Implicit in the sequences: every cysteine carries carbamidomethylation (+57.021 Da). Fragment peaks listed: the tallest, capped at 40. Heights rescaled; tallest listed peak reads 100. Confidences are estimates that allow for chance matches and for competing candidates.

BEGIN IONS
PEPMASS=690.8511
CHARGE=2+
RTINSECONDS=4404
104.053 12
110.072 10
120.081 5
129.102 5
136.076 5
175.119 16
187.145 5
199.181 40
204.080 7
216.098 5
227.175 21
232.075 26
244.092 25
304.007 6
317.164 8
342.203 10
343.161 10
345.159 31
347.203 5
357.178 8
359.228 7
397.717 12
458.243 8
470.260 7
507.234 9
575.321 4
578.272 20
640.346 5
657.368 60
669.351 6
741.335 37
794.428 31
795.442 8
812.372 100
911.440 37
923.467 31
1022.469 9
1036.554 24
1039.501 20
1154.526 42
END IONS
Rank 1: LLDQVAYACATR (almost certain)
Mods: only the fixed ones; Chemical formula: C59H97N17O19S; Calculated monoisotopic mass: 1379.6867 Da; Precursor error: +0.7 ppm; Share of listed intensity explained: 62%; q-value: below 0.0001
Assignments: 136.076 -> Y immonium | 175.119 -> y1 | 199.181 -> a2 | 204.080 -> int(AC-CO) | 216.098 -> int(DQ-CO) | 227.175 -> b2 | 232.075 -> int(AC) | 244.092 -> int(DQ) | 342.203 -> b3 | 343.161 -> int(DQV) | 347.203 -> y3 | 357.178 -> int(LDQ) | 470.260 -> b4 | 507.234 -> y4 | 578.272 -> y5 | 741.335 -> y6 | 812.372 -> y7 | 911.440 -> y8 | 1022.469 -> y9-NH3 | 1039.501 -> y9 | 1154.526 -> y10

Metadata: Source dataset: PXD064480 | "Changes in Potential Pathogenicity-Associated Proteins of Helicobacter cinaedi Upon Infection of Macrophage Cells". Derived from Helicobacter cinaedi CCUG 18818 = ATCC BAA-847. Bacterial cells lysed in SDS/urea, reduced with DTT, alkylated with iodoacetamide, trypsin digested, StageTip desalted; nanoLC on 50 cm C18 column, Q Exactive HF-X DDA top-15 HCD; Mascot and X! Tandem search. For digestion, trypsin was used.